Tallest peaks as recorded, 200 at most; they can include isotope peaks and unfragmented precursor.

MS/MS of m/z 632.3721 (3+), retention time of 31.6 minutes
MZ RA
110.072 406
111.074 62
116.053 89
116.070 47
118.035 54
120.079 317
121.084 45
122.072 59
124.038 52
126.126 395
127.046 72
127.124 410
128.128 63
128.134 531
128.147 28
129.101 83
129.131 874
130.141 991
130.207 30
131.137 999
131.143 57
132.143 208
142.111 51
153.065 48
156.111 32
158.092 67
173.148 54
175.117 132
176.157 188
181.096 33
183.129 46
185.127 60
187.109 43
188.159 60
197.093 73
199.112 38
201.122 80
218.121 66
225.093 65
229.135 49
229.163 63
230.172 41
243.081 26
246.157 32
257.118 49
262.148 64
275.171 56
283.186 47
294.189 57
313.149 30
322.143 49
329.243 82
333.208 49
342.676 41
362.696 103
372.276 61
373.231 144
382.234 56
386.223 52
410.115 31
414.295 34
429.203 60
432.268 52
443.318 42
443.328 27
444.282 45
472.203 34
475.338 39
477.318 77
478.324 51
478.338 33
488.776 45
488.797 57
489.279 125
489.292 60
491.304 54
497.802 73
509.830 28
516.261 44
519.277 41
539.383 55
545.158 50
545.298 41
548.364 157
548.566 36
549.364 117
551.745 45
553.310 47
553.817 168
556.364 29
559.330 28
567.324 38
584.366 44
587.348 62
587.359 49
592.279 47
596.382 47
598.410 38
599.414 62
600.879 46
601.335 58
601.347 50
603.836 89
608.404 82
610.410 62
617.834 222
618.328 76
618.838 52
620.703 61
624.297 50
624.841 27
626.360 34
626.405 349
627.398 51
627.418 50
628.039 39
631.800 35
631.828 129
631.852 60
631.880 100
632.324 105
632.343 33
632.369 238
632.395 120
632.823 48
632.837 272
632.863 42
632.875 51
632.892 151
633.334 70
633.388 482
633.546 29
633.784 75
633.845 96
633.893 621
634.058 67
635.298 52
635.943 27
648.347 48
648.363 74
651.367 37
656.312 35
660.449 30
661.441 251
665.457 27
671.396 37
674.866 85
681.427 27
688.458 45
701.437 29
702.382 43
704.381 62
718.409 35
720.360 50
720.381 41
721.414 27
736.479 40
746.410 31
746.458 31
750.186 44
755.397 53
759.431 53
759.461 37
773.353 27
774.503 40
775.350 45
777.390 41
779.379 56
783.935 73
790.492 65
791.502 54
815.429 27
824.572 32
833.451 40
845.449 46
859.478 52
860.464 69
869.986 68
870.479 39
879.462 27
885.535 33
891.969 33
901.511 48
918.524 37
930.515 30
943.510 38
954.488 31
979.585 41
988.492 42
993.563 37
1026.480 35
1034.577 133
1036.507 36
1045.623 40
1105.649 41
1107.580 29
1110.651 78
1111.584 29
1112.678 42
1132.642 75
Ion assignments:
  477.318 y2
  548.364 y3
  661.441 y4
  790.492 y5
  1132.642 y8
  783.935 y12++
  329.243 b1
  539.383 b3
  626.405 b4
  382.234 b5++
  489.279 b7++
  553.310 b8++
  617.834 b9++
  901.511 y6-NH3
  608.404 b4-H2O
  373.231 b5-H2O++
  598.410 a4
  626.360 precursor-H2O+++
  632.369 precursor+++
  472.203 internal VDQE
  110.072 H immonium
  126.126 tag reporter
  127.124 tag reporter
  128.128 tag reporter
  128.134 tag reporter
  129.131 tag reporter
  130.141 tag reporter
  131.137 tag reporter
  131.143 tag reporter
  111.074 H immonium M+1
  478.324 y2 M+1
  549.364 y3 M+1
  791.502 y5 M+1
Peptide: [TMT6plex]-VLPSHVDQELATK[TMT6plex]
Estimated confidence: 99%
Formula: C79[13C]8H145N19[15N]2O25
Share of listed intensity explained: 41%
Order taken from the database: L2-P3, V6-D7, T12-K13

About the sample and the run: Recorded for this sample: organism: Haematococcus pluvialis; material: extracellular vesicles from culture medium; treatment: high light (350 µmol/m2/s) and sodium acetate (45 mM) stress; extract: exosome protein extraction kit, tryptic peptides; method: TMT labelling, HPLC fractionation, LC-MS/MS. The peptides result from digestion with trypsin.